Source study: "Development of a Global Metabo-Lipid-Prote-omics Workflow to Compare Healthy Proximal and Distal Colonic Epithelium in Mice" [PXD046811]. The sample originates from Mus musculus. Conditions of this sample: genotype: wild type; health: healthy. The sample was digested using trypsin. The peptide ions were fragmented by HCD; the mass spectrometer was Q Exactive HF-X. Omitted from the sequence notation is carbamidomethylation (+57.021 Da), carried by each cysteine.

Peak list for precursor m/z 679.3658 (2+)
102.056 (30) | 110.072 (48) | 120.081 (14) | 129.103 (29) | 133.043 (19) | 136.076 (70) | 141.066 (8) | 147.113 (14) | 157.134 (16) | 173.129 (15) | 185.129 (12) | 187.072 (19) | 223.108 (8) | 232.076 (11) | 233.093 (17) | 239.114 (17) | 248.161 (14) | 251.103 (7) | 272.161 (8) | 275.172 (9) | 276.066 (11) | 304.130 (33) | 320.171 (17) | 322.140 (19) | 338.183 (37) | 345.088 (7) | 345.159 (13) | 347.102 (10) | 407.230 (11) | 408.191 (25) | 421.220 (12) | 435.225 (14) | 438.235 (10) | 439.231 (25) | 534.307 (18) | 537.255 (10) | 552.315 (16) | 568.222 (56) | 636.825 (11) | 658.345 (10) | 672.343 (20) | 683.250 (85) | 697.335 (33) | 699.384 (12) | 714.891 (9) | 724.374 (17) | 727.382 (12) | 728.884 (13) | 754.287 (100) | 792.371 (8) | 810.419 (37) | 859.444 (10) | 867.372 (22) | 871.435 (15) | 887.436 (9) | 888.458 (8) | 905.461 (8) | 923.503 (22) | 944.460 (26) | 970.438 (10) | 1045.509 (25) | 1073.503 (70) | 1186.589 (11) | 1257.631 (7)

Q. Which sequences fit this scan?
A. YSALIIGMAYGAK (prob. 99%)

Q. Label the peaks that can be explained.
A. [(147.113, "y1"), (275.172, "y3"), (438.235, "y4"), (697.335, "y7"), (810.419, "y8"), (923.503, "y9"), (251.103, "b2"), (322.140, "b3"), (435.225, "b4"), (129.103, "y1-18"), (233.093, "b2-18"), (304.130, "b3-18"), (223.108, "a2"), (407.230, "a4"), (272.161, "internal SAL"), (136.076, "imm Y")]
Apparently also in the isolation window: SLHTLFGDKLCAIPNLRENYGELADCCTK, charge 5, m/z 679.93; its peaks: y2 248.161, b3 338.183, y3 408.191, b4 439.231, b5 552.315, y4 568.222, y5 683.250, b6 699.384, y6 754.287, y7 867.372, b8 871.435